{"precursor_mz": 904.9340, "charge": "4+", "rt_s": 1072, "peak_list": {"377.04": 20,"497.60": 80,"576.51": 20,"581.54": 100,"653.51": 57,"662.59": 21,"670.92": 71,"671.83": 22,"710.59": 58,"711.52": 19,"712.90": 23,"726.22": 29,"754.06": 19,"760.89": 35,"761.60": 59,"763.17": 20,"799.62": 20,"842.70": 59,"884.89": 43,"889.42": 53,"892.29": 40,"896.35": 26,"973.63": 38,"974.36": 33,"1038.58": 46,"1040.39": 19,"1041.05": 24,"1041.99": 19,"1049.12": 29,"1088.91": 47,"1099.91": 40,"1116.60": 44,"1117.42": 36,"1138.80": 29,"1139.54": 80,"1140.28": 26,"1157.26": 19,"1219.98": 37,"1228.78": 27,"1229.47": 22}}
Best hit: NRPETSLNQSNVTTEDM(+15.99)YTNGSPAPGSPAHAK(+229.16)
Conf.: 90%
Modified residues: oxidation on M17 and a TMT 6/10/11-plex tag on K32 | Elemental formula: C147[13C]4H239N44[15N]O56S | Mass error: +0.2 ppm | Protein: 55 kDa erythrocyte membrane protein (Mpp1, P70290) | Residues: 31-62 | Protein's organism: Mus musculus | Order taken from the database: N1-R2, P3-E4, T5-V12, T14-E15, D16-M17, G21-S22, P23-P25, G26-S27, P28-K32
Fragment ions:
* 377.04 = y5(2+)
* 581.54 = y10(2+)
* 653.51 = y12(2+)
* 670.92 = b12(2+)
* 710.59 = y13(2+)
* 726.22 = y19(3+)
* 760.89 = y14(2+)
* 842.70 = y15(2+)
* 896.35 = y7
* 973.63 = y17(2+)
* 1041.05 = y28(3+)
* 1049.12 = b18(2+)
* 1088.91 = y19(2+)
* 1099.91 = b19(2+)
* 1116.60 = y30(3+)
* 1139.54 = y20(2+)
* 1228.78 = b22(2+)

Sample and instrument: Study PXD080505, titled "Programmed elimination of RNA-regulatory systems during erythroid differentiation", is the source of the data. The study's record names Homo sapiens and Mus musculus. Conditions of this sample: material: sorted blood reticulocytes; method: TMT multiplexed, SPS-MS3 with FAIMS; fraction: BPRP fraction 05. The proteins were cleaved with trypsin. Fragmentation was carried out by CID. Fragment m/z values are accurate only to about 0.5.